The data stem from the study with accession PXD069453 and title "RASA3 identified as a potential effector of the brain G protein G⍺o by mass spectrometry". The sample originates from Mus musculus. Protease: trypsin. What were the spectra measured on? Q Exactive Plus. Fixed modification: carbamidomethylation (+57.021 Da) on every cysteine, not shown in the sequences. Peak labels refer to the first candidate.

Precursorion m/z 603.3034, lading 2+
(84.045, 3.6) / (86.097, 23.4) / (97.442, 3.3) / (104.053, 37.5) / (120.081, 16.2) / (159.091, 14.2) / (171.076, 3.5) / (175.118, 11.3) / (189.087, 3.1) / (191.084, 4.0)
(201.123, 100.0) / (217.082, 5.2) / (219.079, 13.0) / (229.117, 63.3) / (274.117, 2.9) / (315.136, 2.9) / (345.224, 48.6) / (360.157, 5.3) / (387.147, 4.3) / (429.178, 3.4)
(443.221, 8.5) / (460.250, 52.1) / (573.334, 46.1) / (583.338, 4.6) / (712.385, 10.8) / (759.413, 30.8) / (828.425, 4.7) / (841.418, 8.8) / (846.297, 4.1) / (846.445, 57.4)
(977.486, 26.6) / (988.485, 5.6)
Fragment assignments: 175.12 [y1]; 345.22 [y3]; 460.25 [y4]; 573.33 [y5]; 759.41 [y6]; 846.45 [y7]; 977.49 [y8]; 229.12 [b2]; 360.16 [b3]; 443.22 [y4-NH3]; 429.18 [b4-H2O]; 201.12 [a2]; 191.08 [int MS-CO]; 219.08 [int MS]; 274.12 [int SW]; 86.10 [imm. L/I]; 104.05 [imm. M]; 159.09 [imm. W]
Suggested sequence: DLMSWIN[+0.9840]GIR
Assignment confidence: 0.99
Not ruled out: none close
Intensity explained: 87%; Cleavages seen: 7 of 9; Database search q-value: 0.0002; Precursor neutral mass: 1204.592 Da